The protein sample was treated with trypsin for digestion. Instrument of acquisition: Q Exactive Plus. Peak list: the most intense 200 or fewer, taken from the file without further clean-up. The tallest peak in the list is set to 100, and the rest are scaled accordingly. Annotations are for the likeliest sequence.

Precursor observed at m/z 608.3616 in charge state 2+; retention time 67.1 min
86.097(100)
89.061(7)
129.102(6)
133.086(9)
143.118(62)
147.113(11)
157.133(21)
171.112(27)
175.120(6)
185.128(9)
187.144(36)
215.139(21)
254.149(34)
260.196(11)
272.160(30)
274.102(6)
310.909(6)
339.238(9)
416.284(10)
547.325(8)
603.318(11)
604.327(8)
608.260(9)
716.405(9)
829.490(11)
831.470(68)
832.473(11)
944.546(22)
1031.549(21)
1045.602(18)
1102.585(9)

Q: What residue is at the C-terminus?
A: Lysine (K)

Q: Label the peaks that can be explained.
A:
y1 +K	147.113
y2 +L	260.196
y4 +GV	416.284
y5 +M	547.325
y8 +GNL	831.470
y9 +L	944.546
y10 +T	1045.602
b2 +GL	171.112
b3 +T	272.160
y1-H2O	129.102
b3-H2O	254.149
a2	143.118
internal LT-CO	187.144
internal LT	215.139
imm L/I	86.097
y8 iso1	832.473

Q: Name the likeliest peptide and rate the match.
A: GLTLGNLMGVLK
Probability correct: 0.99
Another precursor seems to contribute: LASDLLEWIR/2 at m/z 608.34, with y1 175.120, b2 185.128, y4 603.318, y5 716.405, y6 829.490, y8 1031.549, y9 1102.585